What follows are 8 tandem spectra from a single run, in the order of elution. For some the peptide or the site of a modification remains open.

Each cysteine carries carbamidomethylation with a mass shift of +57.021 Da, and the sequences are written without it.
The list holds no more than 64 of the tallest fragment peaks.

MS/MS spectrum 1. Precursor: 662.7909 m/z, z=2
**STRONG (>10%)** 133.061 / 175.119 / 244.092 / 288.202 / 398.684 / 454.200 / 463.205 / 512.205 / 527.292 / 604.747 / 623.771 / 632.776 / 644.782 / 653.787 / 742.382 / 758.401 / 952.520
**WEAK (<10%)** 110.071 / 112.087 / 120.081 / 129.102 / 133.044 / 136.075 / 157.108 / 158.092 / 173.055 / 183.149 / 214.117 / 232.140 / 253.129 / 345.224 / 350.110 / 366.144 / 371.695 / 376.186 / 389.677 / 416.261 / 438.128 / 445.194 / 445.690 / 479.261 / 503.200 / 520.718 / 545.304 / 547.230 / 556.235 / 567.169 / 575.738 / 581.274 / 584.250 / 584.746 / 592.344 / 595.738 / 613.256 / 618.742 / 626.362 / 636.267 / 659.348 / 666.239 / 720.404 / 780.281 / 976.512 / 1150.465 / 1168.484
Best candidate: VNADEVGGEALGR plus a calcium ion in place of two protons (+37.947 Da), site not determined (prob. 90%)
Fragment annotation: 175.119 y1 +R; 232.140 y2 +G; 345.224 y3 +L; 416.261 y4 +A; 545.304 y5 +E; 659.348 y7 +GG; 463.205 y9++ +E(ca)V; 520.718 y10++ +D; 556.235 y11++ +A; 613.256 y12++ +N; 214.117 b2 +VN; 567.169 b5 +ADE(ca); 666.239 b6 +V; 780.281 b8 +GG; 1150.465 b12; 157.108 y1-H2O; 158.092 y1-NH3; 527.292 y5-H2O; 454.200 y9-H2O++; 512.205 y10-NH3++; 547.230 y11-H2O++; 604.747 y12-NH3++; 653.787 prec-H2O++; 244.092 int. GGE; 112.087 Imm-R-NH3

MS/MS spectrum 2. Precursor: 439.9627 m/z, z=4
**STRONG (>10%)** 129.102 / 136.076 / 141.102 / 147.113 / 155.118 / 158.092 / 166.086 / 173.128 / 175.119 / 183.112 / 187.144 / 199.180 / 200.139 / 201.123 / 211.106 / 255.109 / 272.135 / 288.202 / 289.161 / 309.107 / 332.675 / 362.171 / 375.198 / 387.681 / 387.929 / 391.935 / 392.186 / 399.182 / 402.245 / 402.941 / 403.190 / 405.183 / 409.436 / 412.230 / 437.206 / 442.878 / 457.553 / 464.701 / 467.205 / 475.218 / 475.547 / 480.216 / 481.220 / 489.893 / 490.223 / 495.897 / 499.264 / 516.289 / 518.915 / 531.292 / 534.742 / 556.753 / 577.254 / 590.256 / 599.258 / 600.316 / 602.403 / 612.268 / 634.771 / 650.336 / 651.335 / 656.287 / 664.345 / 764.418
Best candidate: NLDIERPTYTNLNR with a calcium ion in place of two protons (+37.947 Da) (unlocalised) (prob. 40%)
Fragment annotation: 175.119 y1 +R; 289.161 y2 +N; 402.245 y3 +L; 516.289 y4 +N; 158.092 y1-NH3; 272.135 y2-NH3; 499.264 y4-NH3; 600.316 y5-NH3; 211.106 b2-NH3; 480.216 b8-H2O++; 612.268 b10-H2O++; 200.139 a2; 362.171 int. PTY; 136.076 Imm-Y

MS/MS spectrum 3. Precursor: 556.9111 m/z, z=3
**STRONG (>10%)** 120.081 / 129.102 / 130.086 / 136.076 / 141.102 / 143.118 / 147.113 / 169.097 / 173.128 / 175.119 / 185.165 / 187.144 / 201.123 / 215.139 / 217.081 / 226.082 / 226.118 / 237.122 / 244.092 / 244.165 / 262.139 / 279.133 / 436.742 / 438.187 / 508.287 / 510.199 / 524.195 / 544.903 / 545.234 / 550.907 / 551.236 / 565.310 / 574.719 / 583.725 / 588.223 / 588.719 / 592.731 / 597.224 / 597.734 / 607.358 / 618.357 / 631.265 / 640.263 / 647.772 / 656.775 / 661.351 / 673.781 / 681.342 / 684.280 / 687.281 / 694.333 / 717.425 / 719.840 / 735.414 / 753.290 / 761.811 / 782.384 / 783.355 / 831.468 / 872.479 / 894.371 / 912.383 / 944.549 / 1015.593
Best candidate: QDLPNAMNAAEITDK and a calcium ion in place of two protons (+37.947 Da), position not fixed by the fragments (prob. 40%)
Fragment annotation: 147.113 y1 +K; 262.139 y2 +D; 551.236 y10++; 656.775 y12++ +PN; 438.187 y12+++; 244.092 b2 +QD; 129.102 y1-H2O; 130.086 y1-NH3; 647.772 y12-H2O++; 226.082 b2-H2O; 550.907 prec-H2O+++

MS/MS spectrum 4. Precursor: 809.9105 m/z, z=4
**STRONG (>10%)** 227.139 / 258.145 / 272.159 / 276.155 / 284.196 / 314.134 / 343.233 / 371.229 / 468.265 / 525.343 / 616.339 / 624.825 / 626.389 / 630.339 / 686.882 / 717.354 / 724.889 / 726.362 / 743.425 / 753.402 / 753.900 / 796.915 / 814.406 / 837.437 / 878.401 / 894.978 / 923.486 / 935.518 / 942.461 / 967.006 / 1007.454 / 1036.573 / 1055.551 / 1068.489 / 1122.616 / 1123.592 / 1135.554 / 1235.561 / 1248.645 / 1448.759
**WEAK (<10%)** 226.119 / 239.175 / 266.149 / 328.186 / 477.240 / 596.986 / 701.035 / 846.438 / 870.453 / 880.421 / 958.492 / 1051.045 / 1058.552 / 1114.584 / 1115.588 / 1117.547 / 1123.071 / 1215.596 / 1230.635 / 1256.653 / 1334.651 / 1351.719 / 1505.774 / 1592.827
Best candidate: VALAGGPCPPASGPASGPVSGPPVERPPLATDEK via the M+1 peak (prob. 90%)
Modifications: only the fixed ones | From protein: F-box/LRR-repeat protein 16 (Fbxl16, A2RT62)
Fragment annotation: 276.155 y2 +EK; 870.453 y8; 1351.719 y12; 1448.759 y13 +P; 724.889 y13++; 753.402 y14++ +G; 1592.827 y15 +S; 796.915 y15++; 894.978 y17++ +PV; 596.986 y17+++; 923.486 y18++ +G; 967.006 y19++ +S; 1051.045 y21++ +PA; 701.035 y21+++; 1123.071 y23++ +SG; 837.437 y26+++ +PPA; 284.196 b3 +VAL; 726.362 b8; 1135.554 b13; 258.145 y2-H2O; 958.492 y19-NH3++; 1117.547 b13-H2O; 226.119 int. GPA; 266.149 int. PPA; 753.900 y14++ iso1

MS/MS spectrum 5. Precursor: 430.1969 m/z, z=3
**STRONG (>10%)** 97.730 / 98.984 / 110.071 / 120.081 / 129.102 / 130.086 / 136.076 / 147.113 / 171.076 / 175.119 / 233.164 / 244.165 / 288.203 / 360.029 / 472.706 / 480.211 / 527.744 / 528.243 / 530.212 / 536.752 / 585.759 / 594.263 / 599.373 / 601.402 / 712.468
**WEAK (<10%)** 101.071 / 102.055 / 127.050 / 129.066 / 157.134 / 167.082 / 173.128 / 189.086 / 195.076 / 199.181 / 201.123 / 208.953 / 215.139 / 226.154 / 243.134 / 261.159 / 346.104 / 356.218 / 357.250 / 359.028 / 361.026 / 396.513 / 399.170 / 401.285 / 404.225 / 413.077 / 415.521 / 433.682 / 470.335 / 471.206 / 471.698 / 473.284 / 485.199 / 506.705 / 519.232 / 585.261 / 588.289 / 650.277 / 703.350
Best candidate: TDIANLAEEFK plus a calcium ion in place of two protons (+37.947 Da), site not determined (prob. 25%)
Fragment annotation: 147.113 y1 +K; 480.211 y8++; 536.752 y9++ +I; 594.263 y10++ +D; 396.513 y10+++; 129.102 y1-H2O; 130.086 y1-NH3; 471.206 y8-H2O++; 471.698 y8-NH3++; 527.744 y9-H2O++; 528.243 y9-NH3++; 585.261 y10-H2O++; 585.759 y10-NH3++; 189.086 a2; 102.055 Imm-E; 120.081 Imm-F

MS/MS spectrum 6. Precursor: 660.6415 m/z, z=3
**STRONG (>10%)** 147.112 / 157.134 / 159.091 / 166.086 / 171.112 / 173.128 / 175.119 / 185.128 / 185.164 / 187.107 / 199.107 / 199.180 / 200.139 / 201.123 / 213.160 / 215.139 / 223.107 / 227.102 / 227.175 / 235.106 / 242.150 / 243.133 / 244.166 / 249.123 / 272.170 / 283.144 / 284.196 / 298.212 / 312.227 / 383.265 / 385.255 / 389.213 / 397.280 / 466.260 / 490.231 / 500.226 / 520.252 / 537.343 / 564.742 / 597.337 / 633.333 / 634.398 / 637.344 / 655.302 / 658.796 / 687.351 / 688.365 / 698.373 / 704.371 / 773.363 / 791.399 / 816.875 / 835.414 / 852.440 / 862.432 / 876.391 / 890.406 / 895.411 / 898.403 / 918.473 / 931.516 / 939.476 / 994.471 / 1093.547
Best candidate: ALYSNILGEENTYLWR and a calcium ion in place of two protons (+37.947 Da), position not fixed by the fragments (prob. 40%)
Fragment annotation: 175.119 y1 +R; 637.344 y4 +YLW; 852.440 y6 +NT; 773.363 y12++; 816.875 y13++ +S; 898.403 y14++ +Y; 185.128 b2 +AL; 835.414 y6-NH3; 157.134 a2; 284.196 int. ILG; 159.091 Imm-W

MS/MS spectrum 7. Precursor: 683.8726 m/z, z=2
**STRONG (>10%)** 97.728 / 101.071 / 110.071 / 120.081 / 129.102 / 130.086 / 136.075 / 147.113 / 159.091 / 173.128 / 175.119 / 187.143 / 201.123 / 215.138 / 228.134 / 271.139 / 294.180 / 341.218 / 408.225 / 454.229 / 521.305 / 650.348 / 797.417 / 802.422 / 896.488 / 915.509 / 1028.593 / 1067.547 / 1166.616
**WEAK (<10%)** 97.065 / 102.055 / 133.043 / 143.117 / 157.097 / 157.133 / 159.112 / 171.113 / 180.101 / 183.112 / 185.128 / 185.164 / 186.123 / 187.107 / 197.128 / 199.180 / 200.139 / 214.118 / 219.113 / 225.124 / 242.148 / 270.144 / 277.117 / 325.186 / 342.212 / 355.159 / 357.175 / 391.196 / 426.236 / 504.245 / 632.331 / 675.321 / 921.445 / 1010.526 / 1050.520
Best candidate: SLVGNVFELNFK (prob. 99%)
Modifications: none | From protein: Dolichyl-diphosphooligosaccharide--protein glycosyltransferase subunit 2 (Rpn2, Q9DBG6)
Fragment annotation: 147.113 y1 +K; 294.180 y2 +F; 408.225 y3 +N; 521.305 y4 +L; 650.348 y5 +E; 797.417 y6 +F; 896.488 y7 +V; 1010.526 y8 +N; 1067.547 y9 +G; 1166.616 y10 +V; 201.123 b2 +SL; 129.102 y1-H2O; 130.086 y1-NH3; 391.196 y3-NH3; 1050.520 y9-NH3; 183.112 b2-H2O; 454.229 b5-NH3; 173.128 a2; 157.097 int. VG; 186.123 int. NV-CO; 200.139 int. LN-CO; 214.118 int. NV; 228.134 int. LN; 271.139 int. VGN; 277.117 int. FE; 357.175 int. ELN; 504.245 int. FELN; 102.055 Imm-E; 120.081 Imm-F

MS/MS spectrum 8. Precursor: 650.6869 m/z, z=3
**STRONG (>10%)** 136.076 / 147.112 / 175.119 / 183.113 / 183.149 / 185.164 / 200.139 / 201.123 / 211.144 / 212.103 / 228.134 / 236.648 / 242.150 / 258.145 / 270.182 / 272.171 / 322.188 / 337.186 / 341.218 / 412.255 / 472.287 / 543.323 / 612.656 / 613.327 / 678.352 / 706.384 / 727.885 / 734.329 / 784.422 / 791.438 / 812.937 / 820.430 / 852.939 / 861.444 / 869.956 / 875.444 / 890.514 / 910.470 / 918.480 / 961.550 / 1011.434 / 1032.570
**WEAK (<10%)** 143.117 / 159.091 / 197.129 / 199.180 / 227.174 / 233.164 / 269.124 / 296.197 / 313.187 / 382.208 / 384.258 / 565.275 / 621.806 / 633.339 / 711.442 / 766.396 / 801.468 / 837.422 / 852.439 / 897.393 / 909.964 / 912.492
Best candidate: NILLSGLLLNYSQDEQK via the M+2 peak (prob. 90%)
Modifications: none | From protein: D-ribitol-5-phosphate cytidylyltransferase (Crppa, Q5RJG7)
Fragment annotation: 147.112 y1 +K; 734.329 y6; 897.393 y7 +Y; 1011.434 y8 +N; 228.134 b2 +NI; 341.218 b3 +L; 711.442 b7; 258.145 y2-NH3; 852.439 y15-NH3++; 200.139 a2; 136.076 Imm-Y; 852.939 y15-NH3++ iso1

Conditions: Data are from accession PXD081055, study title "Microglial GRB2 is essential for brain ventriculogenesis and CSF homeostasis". Material from Mus musculus was analysed. The study asks how loss of the adaptor protein GRB2 in microglia affects brain development and cerebrospinal fluid homeostasis. Whole brains from control (Grb2 fl/fl) mice and hydrocephalic mice with microglia-specific Grb2 deletion (Cx3cr1-Cre Grb2 fl/fl) were compared by label-free proteomics. Experimental condition: material: whole brain; genotype: wild type (Grb2 fl/fl control). The digestion used trypsin. MS/MS on Q Exactive Plus, fragmentation by HCD.